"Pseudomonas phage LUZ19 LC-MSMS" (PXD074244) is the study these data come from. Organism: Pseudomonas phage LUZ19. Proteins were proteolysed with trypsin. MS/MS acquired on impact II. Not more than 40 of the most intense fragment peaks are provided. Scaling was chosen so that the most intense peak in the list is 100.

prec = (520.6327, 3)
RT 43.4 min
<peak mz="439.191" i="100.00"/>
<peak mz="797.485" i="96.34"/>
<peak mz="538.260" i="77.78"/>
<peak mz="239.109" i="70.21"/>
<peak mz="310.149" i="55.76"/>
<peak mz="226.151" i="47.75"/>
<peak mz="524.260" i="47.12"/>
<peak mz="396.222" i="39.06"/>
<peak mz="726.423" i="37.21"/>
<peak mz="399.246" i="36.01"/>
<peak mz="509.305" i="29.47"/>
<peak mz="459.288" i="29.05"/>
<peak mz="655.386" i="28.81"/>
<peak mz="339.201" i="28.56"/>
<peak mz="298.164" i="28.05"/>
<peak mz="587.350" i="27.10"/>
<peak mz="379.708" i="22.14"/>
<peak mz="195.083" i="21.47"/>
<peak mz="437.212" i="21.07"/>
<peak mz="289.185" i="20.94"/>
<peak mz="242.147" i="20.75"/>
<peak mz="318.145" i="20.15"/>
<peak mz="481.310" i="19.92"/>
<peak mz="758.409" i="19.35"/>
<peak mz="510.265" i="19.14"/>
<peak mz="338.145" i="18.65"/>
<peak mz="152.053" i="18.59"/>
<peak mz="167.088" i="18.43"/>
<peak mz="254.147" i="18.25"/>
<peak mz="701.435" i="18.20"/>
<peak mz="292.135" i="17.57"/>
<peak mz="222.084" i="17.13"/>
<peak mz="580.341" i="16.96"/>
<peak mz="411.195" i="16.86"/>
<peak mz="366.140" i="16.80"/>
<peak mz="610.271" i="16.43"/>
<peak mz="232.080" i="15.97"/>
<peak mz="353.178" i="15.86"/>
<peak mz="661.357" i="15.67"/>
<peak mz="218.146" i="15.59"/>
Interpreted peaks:
- 218.146: y2
- 226.151: int. PK
- 239.109: b2
- 242.147: int. LQ
- 289.185: y3
- 292.135: b3-H2O
- 310.149: b3
- 338.145: int. HAE
- 339.201: int. PLQ
- 396.222: int. PLQG
- 399.246: y8^2
- 411.195: a4
- 437.212: int. HAEV
- 439.191: b4
- 459.288: y5
- 509.305: int. PLQGI
- 510.265: a5
- 538.260: b5
- 580.341: int. PLQGIA
- 587.350: y6
- 797.485: y8
Proposed peptides:
* THAEVPKPLQGIAAK | high, 99%
Modified residues: none; Molecular formula: C70H118N20O20; Precursor mass error: -4.4 ppm; Intensity explained: 66%; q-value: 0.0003; Source protein: Internal virion protein (gp37, A9J7C5); Location: 341-355; Precursor neutral mass: 1558.876 Da; Order not shown by the fragments: T1-H2, P6-K7, P8-L9, G11-I12, A14-K15